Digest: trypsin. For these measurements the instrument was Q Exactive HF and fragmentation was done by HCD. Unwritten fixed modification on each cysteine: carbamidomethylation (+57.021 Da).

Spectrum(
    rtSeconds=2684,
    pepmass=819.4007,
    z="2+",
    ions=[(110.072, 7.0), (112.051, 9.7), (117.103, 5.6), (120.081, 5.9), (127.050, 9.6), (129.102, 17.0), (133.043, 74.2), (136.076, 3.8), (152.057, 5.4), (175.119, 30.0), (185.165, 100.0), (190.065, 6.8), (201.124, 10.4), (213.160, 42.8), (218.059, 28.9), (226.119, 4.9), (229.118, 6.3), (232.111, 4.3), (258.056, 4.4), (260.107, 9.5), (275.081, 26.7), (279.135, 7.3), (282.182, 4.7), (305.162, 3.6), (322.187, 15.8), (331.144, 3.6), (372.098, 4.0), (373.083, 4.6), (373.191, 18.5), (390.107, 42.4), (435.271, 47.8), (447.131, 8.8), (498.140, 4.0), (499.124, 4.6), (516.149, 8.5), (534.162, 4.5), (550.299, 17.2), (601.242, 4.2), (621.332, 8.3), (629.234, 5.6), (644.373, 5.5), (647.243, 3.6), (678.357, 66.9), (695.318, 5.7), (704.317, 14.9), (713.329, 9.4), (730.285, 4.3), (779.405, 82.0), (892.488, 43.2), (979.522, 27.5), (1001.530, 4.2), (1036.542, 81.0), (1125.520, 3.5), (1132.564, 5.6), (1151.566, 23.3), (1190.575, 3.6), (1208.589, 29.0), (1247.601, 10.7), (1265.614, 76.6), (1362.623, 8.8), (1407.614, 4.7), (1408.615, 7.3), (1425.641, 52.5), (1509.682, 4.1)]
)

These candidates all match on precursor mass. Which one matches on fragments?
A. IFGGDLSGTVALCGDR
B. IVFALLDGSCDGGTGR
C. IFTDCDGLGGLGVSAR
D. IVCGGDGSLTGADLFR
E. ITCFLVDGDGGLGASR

The answer is D. Matched b and y ion counts: 1 for A, 4 for B, 2 for C, 17 for D and 1 for E.

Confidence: confident, 99%
Annotated peaks: 185.165 a2, 779.405 y7, 1036.542 y10, 1265.614 y13, 133.043 imm. C(cam), 678.357 y6, 1425.641 y14, 435.271 y3, 892.488 y8, 213.160 b2, 390.107 int CGGD, 175.119 y1, 1208.589 y12, 218.059 int CG, 979.522 y9, 275.081 int CGG, 1151.566 y11, 373.191 b3, 550.299 y4, 322.187 y2, 704.317 y14-H2O++, 1247.601 y13-H2O, 201.124 int SL, 260.107 int VC, 713.329 y14++, 621.332 y5, 1408.615 y14-NH3, 190.065 int CG-CO, 229.118 int DL, 120.081 imm. F, 232.111 int VC-CO, 305.162 y2-NH3, 1190.575 y12-H2O